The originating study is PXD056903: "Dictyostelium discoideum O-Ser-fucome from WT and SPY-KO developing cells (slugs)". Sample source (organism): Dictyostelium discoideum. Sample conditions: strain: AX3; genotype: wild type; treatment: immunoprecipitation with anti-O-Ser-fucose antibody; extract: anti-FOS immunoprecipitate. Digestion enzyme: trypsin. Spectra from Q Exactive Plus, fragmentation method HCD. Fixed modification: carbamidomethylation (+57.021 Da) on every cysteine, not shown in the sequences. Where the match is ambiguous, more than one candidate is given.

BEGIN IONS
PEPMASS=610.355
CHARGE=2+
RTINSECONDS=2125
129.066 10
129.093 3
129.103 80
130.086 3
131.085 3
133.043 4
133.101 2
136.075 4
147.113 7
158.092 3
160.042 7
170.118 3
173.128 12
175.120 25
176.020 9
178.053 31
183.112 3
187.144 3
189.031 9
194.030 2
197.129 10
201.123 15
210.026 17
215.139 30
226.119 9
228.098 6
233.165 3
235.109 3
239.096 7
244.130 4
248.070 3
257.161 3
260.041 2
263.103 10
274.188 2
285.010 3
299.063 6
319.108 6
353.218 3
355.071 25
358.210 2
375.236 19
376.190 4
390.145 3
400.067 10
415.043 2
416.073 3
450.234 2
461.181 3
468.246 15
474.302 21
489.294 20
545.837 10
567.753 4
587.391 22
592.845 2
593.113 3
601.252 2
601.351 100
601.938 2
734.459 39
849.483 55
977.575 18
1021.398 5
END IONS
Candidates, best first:
1. EIKDFLVTVR | 99%
Chemical formula: C56H94N14O16
Calculated monoisotopic mass: 1218.6972 Da
Explained intensity: 58%
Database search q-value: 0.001
Protein's organism: Dictyostelium discoideum
Measured neutral mass: 1218.695 Da
Ion assignments:
y(1)-NH3: 158.092
internal VT-CO: 173.128
y(1): 175.120
internal VT-H2O: 183.112
internal VT: 201.123
a(2): 215.139
internal DF-CO: 235.109
internal KD: 244.130
y(2)-NH3: 257.161
internal DF: 263.103
y(2): 274.188
b(3)-H2O: 353.218
y(3)-NH3: 358.210
y(3): 375.236
internal DFL: 376.190
b(4)-H2O: 468.246
y(4): 474.302
y(8)(2+): 489.294
y(9)(2+): 545.837
y(5): 587.391
precursor-H2O(2+): 601.351
y(6): 734.459
y(7): 849.483
y(8): 977.575